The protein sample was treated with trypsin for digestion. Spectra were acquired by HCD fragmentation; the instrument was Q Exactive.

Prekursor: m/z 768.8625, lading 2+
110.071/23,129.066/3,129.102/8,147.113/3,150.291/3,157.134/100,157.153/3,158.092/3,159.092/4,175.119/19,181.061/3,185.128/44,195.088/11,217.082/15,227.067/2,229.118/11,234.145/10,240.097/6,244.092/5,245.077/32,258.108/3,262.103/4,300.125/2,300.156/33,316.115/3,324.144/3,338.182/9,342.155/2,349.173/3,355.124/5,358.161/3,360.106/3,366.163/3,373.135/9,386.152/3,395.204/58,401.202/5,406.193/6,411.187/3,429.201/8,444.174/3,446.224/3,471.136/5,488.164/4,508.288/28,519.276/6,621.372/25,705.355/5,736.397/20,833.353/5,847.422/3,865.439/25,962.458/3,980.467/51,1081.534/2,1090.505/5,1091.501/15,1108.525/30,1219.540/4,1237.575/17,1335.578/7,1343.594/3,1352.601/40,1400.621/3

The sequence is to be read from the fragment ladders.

The precursor m/z of 768.8625 at charge 2+ translates to a neutral mass of 1535.710 Da.

y ions in order from the C-terminus, measured from water plus a proton (19.018):
y1 175.119: +156.101 = R
y2 338.182: +163.063 = Y
y3 395.204: +57.022 = G
y4 508.288: +113.084 = L/I
y5 621.372: +113.084 = L/I
y6 736.397: +115.025 = D
y7 865.439: +129.042 = E
y8 980.467: +115.028 = D
y9 1108.525: +128.058 = Q
y10 1237.575: +129.050 = E
y11 1352.601: +115.026 = D
Last y ion to whole peptide (MH+): 184.12 = possibly A + L/I

The b series is read from the N-terminus and starts from a proton (1.007):
b2 185.128: +184.121 = possibly A + L/I
b3 300.156: +115.028 = D
b4 429.201: +129.045 = E

Sequence with mass gaps: [184.121 Da]DEQDEDLLGYR. Read L as L or I.

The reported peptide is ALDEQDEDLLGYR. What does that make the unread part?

- AL: calculated 184.121, observed 184.121
Its calculated mass is 1535.710 Da, and the precursor gives 1535.710.

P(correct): 0.99
Peak identities:
157.134  a2
395.204  y3
980.467  y8
185.128  b2
1352.601  y11
300.156  b3
245.077  internal-DE
1108.525  y9
508.288  y4
621.372  y5
865.439  y7
736.397  y6
175.119  y1
1237.575  y10
217.082  internal-DE-CO
1091.501  y9-NH3
229.118  internal-LD
373.135  internal-DEQ
338.182  y2
429.201  b4
1335.578  y11-NH3
240.097  internal-EQ-H2O
355.124  internal-DEQ-H2O
401.202  a4
244.092  internal-QD
488.164  internal-DEQD
258.108  internal-EQ
411.187  b4-H2O
962.458  y8-H2O
158.092  y1-NH3
358.161  internal-LDE
360.106  internal-DED
227.067  internal-DE-H2O
Looks chimeric with: HGFDGGYVWLGDSK, charge 2, m/z 769.36; its peaks: y1 147.113, b2 195.088, y2 234.145, b3 342.155, y3 349.173, y4 406.193, y5 519.276, y6 705.355, b8 833.353, y10 1081.534